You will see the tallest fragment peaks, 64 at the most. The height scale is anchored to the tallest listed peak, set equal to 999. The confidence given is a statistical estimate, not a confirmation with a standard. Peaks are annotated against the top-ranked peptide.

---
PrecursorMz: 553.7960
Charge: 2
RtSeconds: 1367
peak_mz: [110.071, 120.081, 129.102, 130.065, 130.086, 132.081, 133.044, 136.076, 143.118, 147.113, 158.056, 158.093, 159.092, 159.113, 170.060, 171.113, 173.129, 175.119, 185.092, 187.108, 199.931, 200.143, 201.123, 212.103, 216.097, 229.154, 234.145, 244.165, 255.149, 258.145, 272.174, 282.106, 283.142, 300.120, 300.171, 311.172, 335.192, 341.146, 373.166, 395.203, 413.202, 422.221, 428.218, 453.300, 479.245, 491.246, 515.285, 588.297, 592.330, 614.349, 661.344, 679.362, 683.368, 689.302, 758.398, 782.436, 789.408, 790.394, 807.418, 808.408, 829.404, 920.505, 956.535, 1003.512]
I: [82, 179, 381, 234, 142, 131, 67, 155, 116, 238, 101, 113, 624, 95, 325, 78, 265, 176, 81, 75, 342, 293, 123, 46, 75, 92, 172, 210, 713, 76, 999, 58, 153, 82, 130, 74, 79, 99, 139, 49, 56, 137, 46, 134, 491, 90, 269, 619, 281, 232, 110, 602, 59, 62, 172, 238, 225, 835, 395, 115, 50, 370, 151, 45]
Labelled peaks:
- y(1) +K, 147.113
- y(2) +S, 234.145
- y(3) +T, 335.192
- y(4) +S, 422.221
- y(5) +G, 479.245
- y(6) +I, 592.330
- y(7) +S, 679.362
- y(8) +Q, 807.418
- y(9) +L, 920.505
- b(2) +WL, 300.171
- y(1)-H2O, 129.102
- y(1)-NH3, 130.086
- y(8)-H2O, 789.408
- y(8)-NH3, 790.394
- a(2), 272.174
- internal-IG-CO, 143.118
- internal-IG, 171.113
- internal-SI-CO, 173.129
- internal-SI, 201.123
- internal-QS, 216.097
- internal-SIG, 258.145
- immonium W, 159.092
Peptide call: WLQSIGSTSK, almost certain, 99%
PTMs: none; Chemical formula: C49H79N13O16; Matched intensity: 51%; Cleavages seen: 9 of 9; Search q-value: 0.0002; Residues whose order the peaks leave open: none

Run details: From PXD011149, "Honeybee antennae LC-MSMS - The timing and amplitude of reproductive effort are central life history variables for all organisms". Species: Apis mellifera. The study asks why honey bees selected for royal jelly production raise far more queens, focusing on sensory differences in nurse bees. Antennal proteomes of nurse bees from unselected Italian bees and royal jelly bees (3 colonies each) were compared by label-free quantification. Digestion: trypsin. Data were collected on Q Exactive.